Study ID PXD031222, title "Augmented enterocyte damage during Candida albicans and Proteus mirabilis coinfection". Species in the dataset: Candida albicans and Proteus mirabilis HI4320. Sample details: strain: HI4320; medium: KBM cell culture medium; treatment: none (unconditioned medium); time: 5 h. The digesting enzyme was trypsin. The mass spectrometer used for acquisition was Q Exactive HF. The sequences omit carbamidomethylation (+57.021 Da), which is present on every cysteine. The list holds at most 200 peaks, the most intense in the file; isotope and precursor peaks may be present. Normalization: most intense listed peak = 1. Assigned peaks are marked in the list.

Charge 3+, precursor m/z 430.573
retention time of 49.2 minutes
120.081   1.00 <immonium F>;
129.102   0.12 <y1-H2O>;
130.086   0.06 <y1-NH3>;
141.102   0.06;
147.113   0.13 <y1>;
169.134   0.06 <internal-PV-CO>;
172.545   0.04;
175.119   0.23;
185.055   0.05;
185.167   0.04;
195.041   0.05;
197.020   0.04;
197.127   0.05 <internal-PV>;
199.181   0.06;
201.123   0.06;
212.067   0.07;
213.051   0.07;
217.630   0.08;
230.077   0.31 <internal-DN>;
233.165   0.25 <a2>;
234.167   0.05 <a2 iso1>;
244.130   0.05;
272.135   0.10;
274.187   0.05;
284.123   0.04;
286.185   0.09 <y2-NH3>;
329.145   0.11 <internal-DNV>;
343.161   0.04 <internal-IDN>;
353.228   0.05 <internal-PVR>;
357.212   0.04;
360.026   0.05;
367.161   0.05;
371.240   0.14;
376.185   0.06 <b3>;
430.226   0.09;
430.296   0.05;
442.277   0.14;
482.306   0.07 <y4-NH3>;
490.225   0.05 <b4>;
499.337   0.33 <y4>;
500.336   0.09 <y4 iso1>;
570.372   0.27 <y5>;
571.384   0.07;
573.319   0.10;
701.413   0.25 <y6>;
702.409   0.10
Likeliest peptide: FIDNVMAPVRK
P(correct): 99%
Modifications: none | Molecular formula: C58H96N16O15S | Share of listed intensity explained: 64% | Cleavages seen: 6 of 10 | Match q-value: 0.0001 | Protein: Dihydroorotase (pyrC, B4EYX5) | Position in protein: 158-168 | Protein's organism: Proteus mirabilis | Order not shown by the fragments: F1-D3, P8-R10